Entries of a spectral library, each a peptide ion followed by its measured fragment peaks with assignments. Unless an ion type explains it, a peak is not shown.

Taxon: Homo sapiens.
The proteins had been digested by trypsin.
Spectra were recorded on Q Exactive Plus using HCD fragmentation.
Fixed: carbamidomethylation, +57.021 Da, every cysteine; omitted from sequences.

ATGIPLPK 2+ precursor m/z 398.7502
'129.10' '58' y1-H2O
'130.09' '27' y1-NH3
'145.10' '33' a2
'147.11' '49' y1
'173.09' '23' b2
'212.10' '16' b3-H2O
'226.15' '11' y2-H2O
'244.17' '100' y2
'454.30' '51' y4
'624.41' '29' y6
Certainty: almost certain, 99%

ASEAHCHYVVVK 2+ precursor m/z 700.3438
'110.07' '49' Imm-H
'129.10' '62' y1-H2O
'130.09' '47' y1-NH3
'136.08' '68' Imm-Y
'147.11' '100' y1
'246.18' '59' y2
'270.11' '13' b3-H2O
'345.25' '24' y3
'478.69' '95' b8++
'528.22' '90' b9++
'577.76' '42' b10++
'664.82' '11' y11++
'691.33' '27' p-H2O++
'793.30' '23' b7
'956.37' '26' b8
'1055.43' '29' b9
'1154.50' '25' b10
Certainty: almost certain, 99%

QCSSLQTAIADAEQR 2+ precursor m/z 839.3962
'101.07' '30' a1
'173.13' '9' internal SL-CO
'175.12' '39' y1
'201.12' '7' internal SL
'272.07' '33' b2-NH3
'289.10' '32' b2
'303.18' '35' y2
'359.10' '7' b3-NH3
'446.14' '7' b4-NH3
'503.26' '57' y4
'558.24' '7' b5-H2O
'618.28' '22' y5
'686.29' '9' b6-H2O
'689.32' '75' y6
'802.41' '49' y7
'830.39' '100' p-H2O++
'873.44' '70' y8
'974.49' '93' y9
'1085.52' '17' y10-NH3
'1102.55' '67' y10
'1157.52' '7' b11-H2O
'1215.62' '25' y11
'1302.66' '29' y12
'1389.70' '48' y13
Certainty: almost certain, 99%

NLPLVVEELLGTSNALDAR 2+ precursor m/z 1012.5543
'175.12' '10' y1
'183.15' '27' internal LP-CO
'200.14' '34' a2
'211.14' '52' internal LP
'228.13' '14' b2
'246.16' '69' y2
'310.21' '49' internal PLV
'325.19' '23' b3
'361.18' '12' y3
'409.28' '16' internal PLVV
'438.27' '11' b4
'509.34' '3' a5
'537.34' '18' b5
'538.33' '10' internal PLVVE
'636.41' '10' b6
'659.35' '4' y6
'667.36' '18' internal PLVVEE
'746.38' '19' y7
'847.42' '23' y8
'877.46' '3' b8-NH3
'886.43' '9' y9-H2O
'894.49' '11' b8
'904.45' '100' y9
'1007.57' '14' b9
'1017.53' '39' y10
'1130.62' '21' y11
'1259.65' '21' y12
'1388.70' '35' y13
'1487.76' '36' y14
'1586.82' '13' y15
'1796.96' '5' y17
'1797.95' '9' y17 M+1
Certainty: almost certain, 99%